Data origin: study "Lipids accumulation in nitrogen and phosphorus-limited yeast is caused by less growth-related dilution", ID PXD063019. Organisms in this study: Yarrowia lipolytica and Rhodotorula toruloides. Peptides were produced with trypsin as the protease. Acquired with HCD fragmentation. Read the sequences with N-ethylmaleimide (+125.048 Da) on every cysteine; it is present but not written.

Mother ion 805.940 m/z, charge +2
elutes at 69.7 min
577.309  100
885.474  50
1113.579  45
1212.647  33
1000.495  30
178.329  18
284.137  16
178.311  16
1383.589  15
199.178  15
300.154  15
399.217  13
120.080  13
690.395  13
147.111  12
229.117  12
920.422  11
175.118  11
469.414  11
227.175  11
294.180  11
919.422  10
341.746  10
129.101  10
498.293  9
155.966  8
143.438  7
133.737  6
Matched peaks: 175.12 -> y1+; 229.12 -> b2+; 300.15 -> b3+; 399.22 -> b4+; 498.29 -> b5+; 885.47 -> y8+; 1000.50 -> y9+; 1113.58 -> y10+; 1212.65 -> y11+
Likeliest peptide: EVAVVIDPATELAQR, very strong, 99%
Modifications: none
Calculated monoisotopic mass: 1609.8675 Da
Explained intensity: 41%
Bonds covered: 7 of 14
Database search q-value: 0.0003
Termini: one end was not made by the enzyme
Order not shown by the fragments: E1-V2, P8-Q14